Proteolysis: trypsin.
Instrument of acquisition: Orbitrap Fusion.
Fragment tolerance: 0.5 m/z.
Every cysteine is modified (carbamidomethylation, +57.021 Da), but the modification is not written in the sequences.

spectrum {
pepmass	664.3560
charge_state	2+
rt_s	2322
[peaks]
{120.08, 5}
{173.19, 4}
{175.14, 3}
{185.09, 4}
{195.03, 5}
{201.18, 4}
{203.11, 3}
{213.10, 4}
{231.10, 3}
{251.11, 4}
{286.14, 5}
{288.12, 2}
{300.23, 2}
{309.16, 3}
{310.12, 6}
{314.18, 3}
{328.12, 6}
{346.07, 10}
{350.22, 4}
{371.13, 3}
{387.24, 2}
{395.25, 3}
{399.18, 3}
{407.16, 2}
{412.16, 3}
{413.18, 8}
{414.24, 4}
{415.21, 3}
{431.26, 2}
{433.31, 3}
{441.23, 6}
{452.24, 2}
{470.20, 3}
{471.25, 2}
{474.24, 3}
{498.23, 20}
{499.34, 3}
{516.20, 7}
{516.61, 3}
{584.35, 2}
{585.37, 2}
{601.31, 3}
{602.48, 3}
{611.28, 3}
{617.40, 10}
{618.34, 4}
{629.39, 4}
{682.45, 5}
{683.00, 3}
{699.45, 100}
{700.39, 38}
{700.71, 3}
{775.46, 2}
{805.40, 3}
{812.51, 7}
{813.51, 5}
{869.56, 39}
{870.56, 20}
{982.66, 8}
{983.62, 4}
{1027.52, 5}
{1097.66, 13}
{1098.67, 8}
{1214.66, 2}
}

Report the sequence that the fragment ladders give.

Precursor (2+) at m/z 664.3560: neutral mass 1326.697 Da.

y-ion series, C-terminus onward, starting at 19.018 (water plus a proton):
y1 175.14: +156.12 = R
y2 288.12: +112.98 = L/I
y3 474.24: +186.12 = W
y4 602.48: +128.24 = K/Q
y5 699.45: +96.97 = P
y6 812.51: +113.06 = L/I
y7 869.56: +57.05 = G
y8 982.66: +113.10 = L/I
y9 1097.66: +115.00 = D
From the last y ion to the whole peptide (MH+): 230.04 = a mass that would fit D + D, or E + T, or M + V

The b ions, taken from the N-terminus, build up from a proton (1.007):
b2 231.10: +230.09 = a mass that would fit D + D, or E + T, or M + V
b3 346.07: +114.97 = D
b5 516.20: +170.13 = a mass that would fit A + V, or G + L/I
b6 629.39: +113.19 = L/I

Reading, N- to C-terminus: [230.09 Da]DLGLP(K/Q)WLR (unresolved stretches are given as masses). L is written for L/I.

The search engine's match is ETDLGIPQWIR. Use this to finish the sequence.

230.09: ET, 230.090 by calculation
Total: 1326.693 Da calculated, 1326.697 Da from the precursor.

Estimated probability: 99%
Interpreted peaks: 699.45 -> y5, 869.56 -> y7, 700.39 -> y5 M+1, 870.56 -> y7 M+1, 498.23 -> b5-H2O, 1097.66 -> y9, 346.07 -> b3, 1098.67 -> y9 M+1, 982.66 -> y8, 516.20 -> b5, 812.51 -> y6, 328.12 -> b3-H2O, 441.23 -> b4-H2O, 682.45 -> y5-NH3, 629.39 -> b6, 350.22 -> y5++, 983.62 -> y8 M+1, 213.10 -> b2-H2O, 203.11 -> a2, 175.14 -> y1, 499.34 -> b5-H2O M+1, 602.48 -> y4, 611.28 -> b6-H2O, 231.10 -> b2, 474.24 -> y3, 431.26 -> a4, 288.12 -> y2, 585.37 -> y4-NH3, 584.35 -> y4-H2O